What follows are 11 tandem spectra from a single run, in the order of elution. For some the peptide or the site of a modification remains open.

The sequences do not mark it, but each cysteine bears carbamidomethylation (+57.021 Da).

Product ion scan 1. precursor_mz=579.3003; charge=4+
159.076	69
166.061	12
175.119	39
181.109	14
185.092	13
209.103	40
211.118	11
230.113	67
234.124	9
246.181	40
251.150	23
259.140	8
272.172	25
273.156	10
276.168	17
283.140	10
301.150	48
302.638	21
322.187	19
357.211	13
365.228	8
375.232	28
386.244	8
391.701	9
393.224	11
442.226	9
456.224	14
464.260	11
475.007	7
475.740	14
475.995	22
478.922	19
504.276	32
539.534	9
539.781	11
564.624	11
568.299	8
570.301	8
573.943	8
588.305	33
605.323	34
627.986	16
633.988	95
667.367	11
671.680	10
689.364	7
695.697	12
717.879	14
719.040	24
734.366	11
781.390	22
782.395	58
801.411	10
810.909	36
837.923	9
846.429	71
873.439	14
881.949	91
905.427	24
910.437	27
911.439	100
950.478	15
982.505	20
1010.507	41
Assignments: none made
Likeliest peptide: unidentified

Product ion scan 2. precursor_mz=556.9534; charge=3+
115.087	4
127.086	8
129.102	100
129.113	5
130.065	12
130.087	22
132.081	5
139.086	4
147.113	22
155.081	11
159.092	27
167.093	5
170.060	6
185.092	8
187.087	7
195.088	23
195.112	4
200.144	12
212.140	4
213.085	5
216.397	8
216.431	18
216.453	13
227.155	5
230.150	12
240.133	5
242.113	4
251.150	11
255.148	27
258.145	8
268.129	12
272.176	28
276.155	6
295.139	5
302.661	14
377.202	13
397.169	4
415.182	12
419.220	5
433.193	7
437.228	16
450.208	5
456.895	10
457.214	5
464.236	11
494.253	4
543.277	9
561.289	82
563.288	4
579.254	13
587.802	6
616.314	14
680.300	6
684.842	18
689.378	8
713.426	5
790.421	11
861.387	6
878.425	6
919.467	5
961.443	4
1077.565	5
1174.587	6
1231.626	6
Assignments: none made
Likeliest peptide: no reliable match

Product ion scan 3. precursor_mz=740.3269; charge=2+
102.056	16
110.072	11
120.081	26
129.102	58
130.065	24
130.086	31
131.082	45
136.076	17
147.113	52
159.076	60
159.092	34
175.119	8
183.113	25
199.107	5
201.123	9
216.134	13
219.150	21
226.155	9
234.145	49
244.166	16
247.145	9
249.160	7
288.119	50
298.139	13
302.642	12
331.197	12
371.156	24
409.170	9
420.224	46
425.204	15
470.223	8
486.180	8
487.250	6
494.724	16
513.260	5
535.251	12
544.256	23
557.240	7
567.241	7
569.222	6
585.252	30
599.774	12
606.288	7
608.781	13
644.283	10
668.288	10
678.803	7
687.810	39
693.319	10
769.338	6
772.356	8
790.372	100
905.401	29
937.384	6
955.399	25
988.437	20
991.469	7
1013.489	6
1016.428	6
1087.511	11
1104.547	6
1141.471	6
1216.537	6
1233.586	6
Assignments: none made
Likeliest peptide: unidentified

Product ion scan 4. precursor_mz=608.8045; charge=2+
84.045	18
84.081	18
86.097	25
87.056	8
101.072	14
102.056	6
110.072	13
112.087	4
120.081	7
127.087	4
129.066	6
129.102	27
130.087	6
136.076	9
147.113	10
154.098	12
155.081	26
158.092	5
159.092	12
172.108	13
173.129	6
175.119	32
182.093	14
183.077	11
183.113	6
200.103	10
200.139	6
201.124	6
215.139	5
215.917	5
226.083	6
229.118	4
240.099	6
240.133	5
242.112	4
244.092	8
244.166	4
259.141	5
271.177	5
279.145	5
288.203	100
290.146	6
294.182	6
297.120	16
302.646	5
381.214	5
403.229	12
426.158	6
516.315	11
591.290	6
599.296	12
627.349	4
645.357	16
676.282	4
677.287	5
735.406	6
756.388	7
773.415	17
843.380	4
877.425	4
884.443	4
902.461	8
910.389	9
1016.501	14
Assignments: none made
Likeliest peptide: no confident match
Seems to contain ions of: QANEQELDLR (2+, m/z 608.30): y1 175.119, b2 200.103, y2 288.203, y3 403.229, y4 516.315, y5 645.357, y6 773.415, y7 902.461, y8 1016.501

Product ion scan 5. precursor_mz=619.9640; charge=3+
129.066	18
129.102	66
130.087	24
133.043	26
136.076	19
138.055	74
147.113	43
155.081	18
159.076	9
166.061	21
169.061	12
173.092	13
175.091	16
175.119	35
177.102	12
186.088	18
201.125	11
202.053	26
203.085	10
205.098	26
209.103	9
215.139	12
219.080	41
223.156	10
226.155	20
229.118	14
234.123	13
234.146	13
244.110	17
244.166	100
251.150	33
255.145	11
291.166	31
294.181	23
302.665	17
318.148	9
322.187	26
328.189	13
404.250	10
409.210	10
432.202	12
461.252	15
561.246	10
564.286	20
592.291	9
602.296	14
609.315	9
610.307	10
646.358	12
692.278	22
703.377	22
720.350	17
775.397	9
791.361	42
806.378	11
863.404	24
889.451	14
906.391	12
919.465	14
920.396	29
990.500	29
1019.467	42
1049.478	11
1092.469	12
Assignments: none made
Likeliest peptide: unidentified

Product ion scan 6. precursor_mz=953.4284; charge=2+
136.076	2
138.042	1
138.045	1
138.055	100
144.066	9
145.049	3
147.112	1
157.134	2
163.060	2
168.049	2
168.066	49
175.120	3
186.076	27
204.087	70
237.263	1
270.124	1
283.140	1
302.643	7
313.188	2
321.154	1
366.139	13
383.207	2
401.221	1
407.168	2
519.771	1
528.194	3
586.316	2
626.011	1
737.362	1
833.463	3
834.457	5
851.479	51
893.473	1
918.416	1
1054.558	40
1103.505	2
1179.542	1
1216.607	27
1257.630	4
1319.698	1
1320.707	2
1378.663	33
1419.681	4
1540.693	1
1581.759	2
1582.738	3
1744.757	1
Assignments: none made
Likeliest peptide: no peptide assigned

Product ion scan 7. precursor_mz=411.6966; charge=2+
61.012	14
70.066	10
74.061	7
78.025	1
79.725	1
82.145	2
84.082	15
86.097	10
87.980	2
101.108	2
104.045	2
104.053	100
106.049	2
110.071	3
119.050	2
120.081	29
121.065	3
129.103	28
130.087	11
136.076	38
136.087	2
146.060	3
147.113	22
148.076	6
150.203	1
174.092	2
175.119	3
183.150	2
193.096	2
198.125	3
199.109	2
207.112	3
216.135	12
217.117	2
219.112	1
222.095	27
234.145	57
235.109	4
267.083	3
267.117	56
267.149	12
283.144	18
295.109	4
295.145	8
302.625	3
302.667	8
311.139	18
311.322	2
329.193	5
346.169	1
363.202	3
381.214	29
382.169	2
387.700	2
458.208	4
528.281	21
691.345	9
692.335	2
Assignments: none made
Likeliest peptide: none found

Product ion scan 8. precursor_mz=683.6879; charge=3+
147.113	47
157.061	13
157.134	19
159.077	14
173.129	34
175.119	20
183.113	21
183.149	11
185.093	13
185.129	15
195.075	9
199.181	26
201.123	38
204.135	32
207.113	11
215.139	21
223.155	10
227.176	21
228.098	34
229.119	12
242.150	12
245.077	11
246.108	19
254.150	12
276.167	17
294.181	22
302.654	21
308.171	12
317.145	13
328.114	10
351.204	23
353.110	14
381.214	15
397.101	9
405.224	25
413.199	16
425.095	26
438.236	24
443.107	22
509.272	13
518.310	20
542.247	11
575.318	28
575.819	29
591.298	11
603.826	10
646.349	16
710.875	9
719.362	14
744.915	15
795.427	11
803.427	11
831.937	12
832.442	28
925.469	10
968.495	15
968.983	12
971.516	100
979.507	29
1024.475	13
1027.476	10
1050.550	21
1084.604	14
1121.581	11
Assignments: none made
Likeliest peptide: no reliable match
Seems to contain ions of: SSAAAFLQDLESK (2+, m/z 683.84): y1 147.113, b3 246.108, b4 317.145, y5 591.298, y6 719.362, y7 832.442, y8 979.507, y9 1050.550, y10 1121.581

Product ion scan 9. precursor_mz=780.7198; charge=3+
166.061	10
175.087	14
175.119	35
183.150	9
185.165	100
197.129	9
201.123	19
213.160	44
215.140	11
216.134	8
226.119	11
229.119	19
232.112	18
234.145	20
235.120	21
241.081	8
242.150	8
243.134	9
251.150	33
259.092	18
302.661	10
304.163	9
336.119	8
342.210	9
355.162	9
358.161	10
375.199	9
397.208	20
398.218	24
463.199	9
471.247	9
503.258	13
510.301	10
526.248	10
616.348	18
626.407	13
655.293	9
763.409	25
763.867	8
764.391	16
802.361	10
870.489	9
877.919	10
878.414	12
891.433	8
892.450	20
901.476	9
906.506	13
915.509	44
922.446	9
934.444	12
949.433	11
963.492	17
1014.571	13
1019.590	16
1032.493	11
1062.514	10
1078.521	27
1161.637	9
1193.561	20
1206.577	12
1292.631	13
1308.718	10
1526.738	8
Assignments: none made
Likeliest peptide: unidentified
Seems to contain ions of: LHFFVPGFAPLASR (2+, m/z 779.93): y1 175.119, b2 251.150, b3 398.218, y9 915.509, y10 1014.571, y11 1161.637, y12 1308.718

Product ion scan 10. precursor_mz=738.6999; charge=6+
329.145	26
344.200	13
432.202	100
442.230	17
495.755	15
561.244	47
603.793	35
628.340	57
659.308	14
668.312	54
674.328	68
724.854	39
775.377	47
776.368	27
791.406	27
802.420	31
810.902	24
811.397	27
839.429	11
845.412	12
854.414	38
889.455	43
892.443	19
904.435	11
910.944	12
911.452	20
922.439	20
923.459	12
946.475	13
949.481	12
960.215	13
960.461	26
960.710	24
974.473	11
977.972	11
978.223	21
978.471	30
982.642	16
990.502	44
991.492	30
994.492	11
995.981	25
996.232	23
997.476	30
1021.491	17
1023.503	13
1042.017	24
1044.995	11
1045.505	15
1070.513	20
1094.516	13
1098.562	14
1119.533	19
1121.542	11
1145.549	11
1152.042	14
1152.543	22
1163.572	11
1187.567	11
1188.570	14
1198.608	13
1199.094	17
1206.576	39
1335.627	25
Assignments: none made
Likeliest peptide: unidentified

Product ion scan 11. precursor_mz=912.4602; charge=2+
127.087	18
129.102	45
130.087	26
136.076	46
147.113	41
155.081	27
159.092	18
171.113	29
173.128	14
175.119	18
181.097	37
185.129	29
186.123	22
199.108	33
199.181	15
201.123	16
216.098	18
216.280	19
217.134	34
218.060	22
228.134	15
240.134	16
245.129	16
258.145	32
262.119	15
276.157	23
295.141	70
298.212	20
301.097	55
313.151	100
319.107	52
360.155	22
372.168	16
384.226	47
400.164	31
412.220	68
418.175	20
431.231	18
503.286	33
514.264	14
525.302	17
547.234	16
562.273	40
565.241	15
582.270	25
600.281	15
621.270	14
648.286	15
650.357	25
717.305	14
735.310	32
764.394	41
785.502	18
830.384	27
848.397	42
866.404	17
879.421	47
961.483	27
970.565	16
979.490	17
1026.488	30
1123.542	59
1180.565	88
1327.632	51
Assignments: none made
Likeliest peptide: not identified

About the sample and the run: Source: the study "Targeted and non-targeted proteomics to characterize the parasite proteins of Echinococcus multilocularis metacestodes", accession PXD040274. Taxon: Echinococcus multilocularis. The digest was prepared with trypsin. Note that fragmentation was by HCD.